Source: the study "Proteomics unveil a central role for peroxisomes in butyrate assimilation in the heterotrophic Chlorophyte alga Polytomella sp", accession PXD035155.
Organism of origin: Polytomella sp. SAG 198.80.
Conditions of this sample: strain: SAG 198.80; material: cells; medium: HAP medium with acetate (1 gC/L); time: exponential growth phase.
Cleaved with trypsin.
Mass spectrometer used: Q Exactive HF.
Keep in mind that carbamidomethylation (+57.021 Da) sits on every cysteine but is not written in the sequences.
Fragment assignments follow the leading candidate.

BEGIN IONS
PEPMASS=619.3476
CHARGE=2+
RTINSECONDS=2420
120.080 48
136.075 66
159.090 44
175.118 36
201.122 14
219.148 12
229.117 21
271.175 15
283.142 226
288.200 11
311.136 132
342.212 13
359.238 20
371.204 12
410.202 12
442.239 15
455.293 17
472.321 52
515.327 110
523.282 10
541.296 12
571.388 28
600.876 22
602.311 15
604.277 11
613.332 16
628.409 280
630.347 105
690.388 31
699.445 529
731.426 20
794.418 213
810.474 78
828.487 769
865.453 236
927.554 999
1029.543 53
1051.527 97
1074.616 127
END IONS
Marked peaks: [(120.080, "imm F"), (136.075, "imm Y"), (175.118, "y1"), (201.122, "int VE-CO"), (229.117, "int VE"), (271.175, "y2-NH3"), (283.142, "a2"), (288.200, "y2"), (311.136, "b2"), (342.212, "y3-NH3"), (359.238, "y3"), (410.202, "b3"), (455.293, "y4-NH3"), (472.321, "y4"), (571.388, "y5"), (628.409, "y6"), (699.445, "y7"), (810.474, "y8-H2O"), (828.487, "y8"), (927.554, "y9"), (1074.616, "y10")]
Ranking:
* YFVEAGVLAIR (confidence 99%)
Modified residues: none; Molecular formula: C59H92N14O15; Error: -4.9 ppm; Bonds covered: 10 of 10; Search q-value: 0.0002; Neutral mass: 1236.681 Da